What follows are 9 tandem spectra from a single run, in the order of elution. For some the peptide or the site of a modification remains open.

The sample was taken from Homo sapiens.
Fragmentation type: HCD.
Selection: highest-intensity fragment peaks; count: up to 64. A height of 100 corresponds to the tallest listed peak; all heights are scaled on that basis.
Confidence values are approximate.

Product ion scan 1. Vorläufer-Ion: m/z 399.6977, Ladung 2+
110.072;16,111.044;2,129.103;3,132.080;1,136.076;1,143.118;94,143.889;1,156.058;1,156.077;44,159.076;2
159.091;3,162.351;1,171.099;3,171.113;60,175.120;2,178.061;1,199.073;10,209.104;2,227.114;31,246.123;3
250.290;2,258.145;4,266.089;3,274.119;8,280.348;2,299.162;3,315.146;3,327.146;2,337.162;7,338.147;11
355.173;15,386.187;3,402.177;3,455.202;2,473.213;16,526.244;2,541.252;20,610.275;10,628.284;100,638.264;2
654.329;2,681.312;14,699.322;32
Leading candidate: VASWQAH (99%)
Peak annotations: {"y1": 156.077, "y2": 227.114, "y3": 355.173, "y4": 541.252, "y5": 628.284, "y6": 699.322, "b2": 171.113, "b3": 258.145, "y2-H2O": 209.104, "y3-H2O": 337.162, "y3-NH3": 338.147, "y5-H2O": 610.275, "y6-H2O": 681.312, "a2": 143.118, "internal-AS": 159.076, "internal-SW-CO": 246.123, "internal-SW": 274.119, "internal-WQ": 315.146, "internal-SWQ": 402.177, "internal-ASWQ": 473.213, "immonium H": 110.072, "immonium W": 159.091}

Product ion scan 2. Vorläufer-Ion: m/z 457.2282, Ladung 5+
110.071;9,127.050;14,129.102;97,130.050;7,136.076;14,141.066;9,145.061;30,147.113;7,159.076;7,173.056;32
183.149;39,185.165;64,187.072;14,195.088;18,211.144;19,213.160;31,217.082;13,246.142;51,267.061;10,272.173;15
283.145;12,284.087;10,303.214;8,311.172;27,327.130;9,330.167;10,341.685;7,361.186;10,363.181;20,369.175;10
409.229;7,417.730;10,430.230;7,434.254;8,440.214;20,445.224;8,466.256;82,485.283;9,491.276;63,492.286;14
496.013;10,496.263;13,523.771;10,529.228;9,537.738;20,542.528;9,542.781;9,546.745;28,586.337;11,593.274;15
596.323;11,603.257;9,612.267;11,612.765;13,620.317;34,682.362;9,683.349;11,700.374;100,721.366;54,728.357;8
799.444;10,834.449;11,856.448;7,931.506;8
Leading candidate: DGEGHARPQSGMKPLTEGMRK (99%)
Peak annotations: {"y1": 147.113, "y2": 303.214, "y3": 434.254, "y4": 491.276, "y4^2": 246.142, "y5": 620.317, "y6": 721.366, "y6^2": 361.186, "y7": 834.449, "y7^2": 417.730, "y8": 931.506, "y8^2": 466.256, "y8^3": 311.172, "y16^3": 596.323, "b2": 173.056, "b11^2": 546.745, "b12^2": 612.267, "y1-H2O": 129.102, "b3-H2O": 284.087, "b11-H2O^2": 537.738, "b12-H2O^2": 603.257, "a2": 145.061, "internal-GE-CO": 159.076, "internal-PL-CO": 183.149, "internal-GE": 187.072, "internal-GH": 195.088, "internal-PL": 211.144, "immonium H": 110.071, "b12^2 iso1": 612.765}

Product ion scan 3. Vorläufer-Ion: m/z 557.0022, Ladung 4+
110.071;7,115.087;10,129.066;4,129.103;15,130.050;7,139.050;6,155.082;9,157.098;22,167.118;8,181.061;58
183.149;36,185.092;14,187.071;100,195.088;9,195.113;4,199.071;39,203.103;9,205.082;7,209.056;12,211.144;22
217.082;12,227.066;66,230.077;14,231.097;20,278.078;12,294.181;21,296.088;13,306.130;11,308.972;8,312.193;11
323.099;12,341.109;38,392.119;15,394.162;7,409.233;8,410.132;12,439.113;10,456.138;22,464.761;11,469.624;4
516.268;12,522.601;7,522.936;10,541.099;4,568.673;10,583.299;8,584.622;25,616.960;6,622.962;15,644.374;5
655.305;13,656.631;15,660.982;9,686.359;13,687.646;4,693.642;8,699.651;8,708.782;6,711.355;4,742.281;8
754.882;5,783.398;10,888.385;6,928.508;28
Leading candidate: EDNDGEGHARPQSGMKPLTEG (99%)
Peak annotations: {"y2": 205.082, "y3": 306.130, "y5": 516.268, "y13^2": 686.359, "y14^2": 754.882, "y15^2": 783.398, "y15^3": 522.601, "y17^3": 584.622, "y18^3": 622.962, "y19^3": 660.982, "y2-H2O": 187.071, "b2-H2O": 227.066, "b3-H2O": 341.109, "b4-H2O": 456.138, "a2": 217.082, "internal-PLT-H2O": 294.181, "internal-PLT": 312.193, "immonium H": 110.071, "y15^3 iso1": 522.936}

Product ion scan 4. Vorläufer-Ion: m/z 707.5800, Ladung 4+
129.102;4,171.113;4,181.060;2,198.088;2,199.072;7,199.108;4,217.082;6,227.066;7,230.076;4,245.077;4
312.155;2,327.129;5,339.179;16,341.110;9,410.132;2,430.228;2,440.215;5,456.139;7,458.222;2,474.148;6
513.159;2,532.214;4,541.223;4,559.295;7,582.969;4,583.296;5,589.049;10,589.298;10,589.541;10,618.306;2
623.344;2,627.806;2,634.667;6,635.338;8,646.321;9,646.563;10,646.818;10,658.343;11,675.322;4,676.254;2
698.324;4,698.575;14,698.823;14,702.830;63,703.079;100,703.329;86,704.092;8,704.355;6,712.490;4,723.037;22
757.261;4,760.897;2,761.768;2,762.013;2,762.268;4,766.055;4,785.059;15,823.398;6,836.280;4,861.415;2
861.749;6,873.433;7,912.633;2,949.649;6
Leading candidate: EDNDGEGHARPQSGM(ox)KPLTEGMRKNG (40%); alternatively EDNDGEGHARPQSGMKPLTEGM(ox)RKNG (20%); alternatively other (40%)
Peak annotations (best match): {"y16^3": 582.969, "y19^3": 704.355, "y24^3": 861.749, "y24^4": 646.563, "y25^4": 675.322, "b2": 245.077, "b4": 474.148, "b10^2": 541.223, "b2-H2O": 227.066, "b3-H2O": 341.110, "b4-H2O": 456.139, "b5-H2O": 513.159, "b8-H2O": 836.280, "b10-H2O^2": 532.214, "a2": 217.082, "precursor-H2O^4": 703.079, "precursor-NH3^4": 703.329, "internal-DN": 230.076, "y24^4 iso1": 646.818}

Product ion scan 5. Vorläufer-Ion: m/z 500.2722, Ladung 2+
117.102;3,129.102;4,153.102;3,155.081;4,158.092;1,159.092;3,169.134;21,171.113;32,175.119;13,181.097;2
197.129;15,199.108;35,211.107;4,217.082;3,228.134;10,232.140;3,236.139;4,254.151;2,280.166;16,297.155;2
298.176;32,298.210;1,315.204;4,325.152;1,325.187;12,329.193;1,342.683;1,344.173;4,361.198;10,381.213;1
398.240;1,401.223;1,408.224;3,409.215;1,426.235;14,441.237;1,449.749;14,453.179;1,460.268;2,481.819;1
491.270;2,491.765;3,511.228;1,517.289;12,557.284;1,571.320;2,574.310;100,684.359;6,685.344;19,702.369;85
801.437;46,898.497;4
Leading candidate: TPVQGGVWR (99%)
Peak annotations: {"y1": 175.119, "y2": 361.198, "y3": 460.268, "y4": 517.289, "y5": 574.310, "y6": 702.369, "y7": 801.437, "y7^2": 401.223, "y8": 898.497, "y8^2": 449.749, "b2": 199.108, "b3": 298.176, "b4": 426.235, "y1-NH3": 158.092, "y2-NH3": 344.173, "y5-NH3": 557.284, "y6-NH3": 685.344, "y8-NH3^2": 441.237, "b2-H2O": 181.097, "b3-H2O": 280.166, "b4-H2O": 408.224, "a2": 171.113, "a4": 398.240, "precursor-H2O^2": 491.270, "internal-PV-CO": 169.134, "internal-PV": 197.129, "internal-VQ": 228.134, "internal-PVQ": 325.187, "immonium W": 159.092}

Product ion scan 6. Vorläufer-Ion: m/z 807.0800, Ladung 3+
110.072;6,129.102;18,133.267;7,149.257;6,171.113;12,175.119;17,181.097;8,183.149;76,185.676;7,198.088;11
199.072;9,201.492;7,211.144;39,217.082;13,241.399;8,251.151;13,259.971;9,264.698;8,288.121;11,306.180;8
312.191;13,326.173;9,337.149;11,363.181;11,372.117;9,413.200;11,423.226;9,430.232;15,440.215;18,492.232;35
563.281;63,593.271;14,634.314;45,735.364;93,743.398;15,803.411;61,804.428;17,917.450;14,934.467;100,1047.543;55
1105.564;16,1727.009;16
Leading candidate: PLTEGMRKNGTWLQATAATTRD picked at isotope +1 (85%); alternatively other (15%)
Peak annotations: {"y4": 492.232, "y5": 563.281, "y6": 634.314, "y7": 735.364, "y9": 934.467, "y10": 1047.543, "b2": 211.144, "b3": 312.191, "y9-NH3": 917.450, "b4-H2O": 423.226, "a2": 183.149, "internal-TEG": 288.121}

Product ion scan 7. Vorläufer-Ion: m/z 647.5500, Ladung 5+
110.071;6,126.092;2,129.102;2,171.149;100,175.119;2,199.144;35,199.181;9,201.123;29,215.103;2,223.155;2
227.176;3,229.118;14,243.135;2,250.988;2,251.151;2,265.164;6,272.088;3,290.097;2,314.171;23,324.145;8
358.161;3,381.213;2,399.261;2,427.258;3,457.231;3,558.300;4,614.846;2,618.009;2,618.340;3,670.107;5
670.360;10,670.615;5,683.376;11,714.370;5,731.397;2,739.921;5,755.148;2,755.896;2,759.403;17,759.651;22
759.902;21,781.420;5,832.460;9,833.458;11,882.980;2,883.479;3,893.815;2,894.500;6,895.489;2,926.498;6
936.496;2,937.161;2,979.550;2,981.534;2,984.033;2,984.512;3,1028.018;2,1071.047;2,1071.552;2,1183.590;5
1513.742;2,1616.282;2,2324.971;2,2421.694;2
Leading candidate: RAGDQPLKIISSDSTGQLHLLMVNETRPR picked at isotope +1 (90%)
Peak annotations: {"y1": 175.119, "y4^2": 265.164, "y9^2": 558.300, "y10^2": 614.846, "y11^2": 683.376, "y12^2": 739.921, "y14^2": 832.460, "y15^2": 882.980, "y16^2": 926.498, "y16^3": 618.009, "y19^2": 1071.047, "y19^3": 714.370, "y8-H2O": 984.512, "y12-NH3^2": 731.397, "immonium H": 110.071, "y16^3 iso1": 618.340, "y15^2 iso1": 883.479, "y19^2 iso1": 1071.552}

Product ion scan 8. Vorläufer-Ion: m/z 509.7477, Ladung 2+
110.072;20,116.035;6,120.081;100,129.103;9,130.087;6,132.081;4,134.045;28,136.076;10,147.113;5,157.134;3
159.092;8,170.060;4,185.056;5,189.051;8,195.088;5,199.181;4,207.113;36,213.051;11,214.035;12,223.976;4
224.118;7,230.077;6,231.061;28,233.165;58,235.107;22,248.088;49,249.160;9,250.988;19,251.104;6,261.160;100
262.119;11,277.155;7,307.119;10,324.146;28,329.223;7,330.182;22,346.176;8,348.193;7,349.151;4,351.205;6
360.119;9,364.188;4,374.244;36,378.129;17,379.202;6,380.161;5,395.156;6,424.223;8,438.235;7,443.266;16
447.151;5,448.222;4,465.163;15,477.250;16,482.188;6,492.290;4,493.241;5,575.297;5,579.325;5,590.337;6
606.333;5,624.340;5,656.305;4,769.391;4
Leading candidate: LFLYSFND (99%)
Peak annotations: {"y1": 134.045, "y2": 248.088, "y3": 395.156, "y4": 482.188, "b2": 261.160, "b3": 374.244, "b5": 624.340, "y1-H2O": 116.035, "y2-H2O": 230.077, "y2-NH3": 231.061, "y3-NH3": 378.129, "y4-NH3": 465.163, "b5-H2O": 606.333, "a2": 233.165, "internal-SF-CO": 207.113, "internal-SF": 235.107, "internal-LY-CO": 249.160, "internal-YS": 251.104, "internal-FN": 262.119, "internal-LY": 277.155, "internal-LYS-H2O": 346.176, "internal-SFN": 349.151, "internal-LYS": 364.188, "internal-FLY": 424.223, "immonium F": 120.081, "immonium Y": 136.076}

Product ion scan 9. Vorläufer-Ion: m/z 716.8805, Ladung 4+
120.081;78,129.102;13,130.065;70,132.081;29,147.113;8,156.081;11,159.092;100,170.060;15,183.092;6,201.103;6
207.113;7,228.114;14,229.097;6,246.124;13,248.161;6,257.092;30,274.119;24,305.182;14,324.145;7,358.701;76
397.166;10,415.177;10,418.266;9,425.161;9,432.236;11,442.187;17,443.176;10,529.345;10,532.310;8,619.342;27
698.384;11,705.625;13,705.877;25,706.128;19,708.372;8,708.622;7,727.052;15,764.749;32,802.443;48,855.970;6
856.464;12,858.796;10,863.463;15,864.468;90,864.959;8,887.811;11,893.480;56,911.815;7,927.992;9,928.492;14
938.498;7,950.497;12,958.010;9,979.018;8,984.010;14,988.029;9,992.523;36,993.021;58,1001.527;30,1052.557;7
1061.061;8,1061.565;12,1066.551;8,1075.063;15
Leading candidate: WSWLLFRSLQRAPSWSFPSNLGTK (99%)
Peak annotations: {"y1": 147.113, "y2": 248.161, "y3": 305.182, "y4": 418.266, "y5": 532.310, "y6": 619.342, "y7^2": 358.701, "y8": 863.463, "y8^2": 432.236, "y9": 950.497, "y17^2": 938.498, "y19^3": 727.052, "y20^3": 764.749, "y21^3": 802.443, "y22^3": 864.468, "y23^3": 893.480, "b2": 274.119, "b15^2": 958.010, "b16^2": 1001.527, "b17^2": 1075.063, "y1-H2O": 129.102, "y7-H2O": 698.384, "b3-H2O": 442.187, "b14-H2O^2": 855.970, "b14-NH3^2": 856.464, "b16-H2O^2": 992.523, "b16-NH3^2": 993.021, "b17-NH3^2": 1066.551, "a2": 246.124, "immonium F": 120.081, "immonium W": 159.092}